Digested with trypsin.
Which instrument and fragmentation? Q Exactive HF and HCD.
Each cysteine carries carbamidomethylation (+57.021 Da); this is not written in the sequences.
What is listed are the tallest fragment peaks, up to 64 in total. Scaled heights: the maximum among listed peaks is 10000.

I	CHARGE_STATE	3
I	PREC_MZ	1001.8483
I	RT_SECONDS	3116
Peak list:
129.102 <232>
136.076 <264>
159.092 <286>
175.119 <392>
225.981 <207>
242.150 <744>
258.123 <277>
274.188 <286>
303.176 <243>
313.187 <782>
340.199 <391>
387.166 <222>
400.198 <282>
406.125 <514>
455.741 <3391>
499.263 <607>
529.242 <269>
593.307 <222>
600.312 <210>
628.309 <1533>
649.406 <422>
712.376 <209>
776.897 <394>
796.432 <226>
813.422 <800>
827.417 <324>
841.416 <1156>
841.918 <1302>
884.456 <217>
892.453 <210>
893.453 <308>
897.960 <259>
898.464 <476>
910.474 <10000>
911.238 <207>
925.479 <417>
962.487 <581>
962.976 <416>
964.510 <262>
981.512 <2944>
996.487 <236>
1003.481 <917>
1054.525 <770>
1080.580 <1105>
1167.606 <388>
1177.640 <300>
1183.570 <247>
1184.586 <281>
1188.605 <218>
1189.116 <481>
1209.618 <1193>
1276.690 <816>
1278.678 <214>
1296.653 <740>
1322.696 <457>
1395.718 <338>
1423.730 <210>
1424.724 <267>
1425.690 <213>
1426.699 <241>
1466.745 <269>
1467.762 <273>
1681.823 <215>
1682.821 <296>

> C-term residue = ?
Residue: arginine (R).

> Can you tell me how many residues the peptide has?
27 amino acid residues.

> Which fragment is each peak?
- imm(W), 159.092
- y1, 175.119
- b3, 242.150
- int(AW), 258.123
- y2, 274.188
- b4, 313.187
- int(PNK), 340.199
- int(AWE), 387.166
- int(M[Oxidation]EE), 406.125
- y8 2+, 455.741
- b5, 499.263
- a6, 600.312
- b6, 628.309
- int(PNKPLV), 649.406
- b13 2+, 712.376
- b14 2+, 776.897
- y7, 813.422
- b15 2+, 841.416
- b15 2+ isotope, 841.918
- y8-NH3, 893.453
- b16 2+, 897.960
- b16 2+ isotope, 898.464
- y8, 910.474
- b17 2+, 962.487
- y9, 981.512
- y10, 1080.580
- b11, 1177.640
- y21 2+, 1188.605
- y21 2+ isotope, 1189.116
- y11, 1209.618
- y12, 1322.696
- b13, 1423.730
- b13 isotope, 1424.724
- y26 2+, 1466.745
- b15, 1681.823
- b15 isotope, 1682.821

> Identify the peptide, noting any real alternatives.
#1 AAVAWEPNKPLVM[Oxidation]EEIEVAPPQANEVR - confident, 99%

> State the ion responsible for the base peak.
m/z 910.474 is identified as y8, representing the last 8 residues (PPQANEVR), charge 1+.

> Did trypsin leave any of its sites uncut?
None present.

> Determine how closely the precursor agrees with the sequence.
The theoretical m/z is 1001.8463, which gives an error of +2.0 ppm.